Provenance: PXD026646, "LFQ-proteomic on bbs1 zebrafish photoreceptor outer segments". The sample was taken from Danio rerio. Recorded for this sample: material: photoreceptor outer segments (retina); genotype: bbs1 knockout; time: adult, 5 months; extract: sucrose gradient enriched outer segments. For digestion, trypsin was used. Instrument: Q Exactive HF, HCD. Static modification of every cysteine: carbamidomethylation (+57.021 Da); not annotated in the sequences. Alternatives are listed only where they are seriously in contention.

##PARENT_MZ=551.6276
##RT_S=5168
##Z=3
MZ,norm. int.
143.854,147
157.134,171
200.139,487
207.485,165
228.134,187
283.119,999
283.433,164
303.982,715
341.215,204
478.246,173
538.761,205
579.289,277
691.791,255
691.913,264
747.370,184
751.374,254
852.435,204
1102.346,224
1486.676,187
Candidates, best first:
1) NLISLPYTTATATMR (confidence 90%)
PTMs: none
Formula: C72H121N19O23S
Mass error: +0.4 ppm
Cleavages seen: 6 of 14
Protein match: Retinoid isomerohydrolase (rpe65a, Q6PBW5)
Species: Danio rerio
Measured neutral mass: 1651.861 Da
Order not fixed by the main ion series: N1-L2, S4-Y7, T9-A10, A12-R15
Annotated peaks:
- y4, 478.246
- y5, 579.289
- y7, 751.374
- y8, 852.435
- b2, 228.134
- b3, 341.215
- a2, 200.139